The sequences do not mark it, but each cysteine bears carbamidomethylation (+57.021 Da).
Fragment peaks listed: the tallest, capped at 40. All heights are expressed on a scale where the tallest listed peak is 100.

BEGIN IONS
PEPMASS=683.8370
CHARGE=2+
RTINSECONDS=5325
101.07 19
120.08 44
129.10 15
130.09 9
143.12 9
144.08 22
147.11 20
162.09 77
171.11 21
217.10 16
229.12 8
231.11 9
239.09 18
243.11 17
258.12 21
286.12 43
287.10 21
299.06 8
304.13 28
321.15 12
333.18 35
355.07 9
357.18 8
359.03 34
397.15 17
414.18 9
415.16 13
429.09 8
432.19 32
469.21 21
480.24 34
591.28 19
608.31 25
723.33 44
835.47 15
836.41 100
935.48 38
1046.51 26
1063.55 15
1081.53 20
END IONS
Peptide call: [+42.0106]-FNQVLDQFGEK
Confidence in the match: 0.25
Runners-up: none of these, probability 0.75
Annotation:
y7 836.41
a1 162.09
y6 723.33
imm F 120.08
b2-H2O 286.12
y8 935.48
y3 333.18
y4 480.24
b3 432.19
b2 304.13
y9-NH3 1046.51
y5 608.31
b2-NH3 287.10
y1 147.11
y5-NH3 591.28
imm Q 101.07
internal-NQ 243.11
y1-H2O 129.10
y9 1063.55
b3-NH3 415.16
b3-H2O 414.18
y1-NH3 130.09
internal-LDQ 357.18
internal-LD 229.12

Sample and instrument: The sample was obtained from Homo sapiens. Conditions of this sample: strain: HCT116; material: cells; genotype: PSMD6-EGFP-3xFLAG knock-in (homozygous); treatment: formaldehyde cross-linking 0.2%; extract: anti-FLAG pull-down, FLAG peptide elution. The digestion used trypsin. Run on Q Exactive, fragmented with HCD.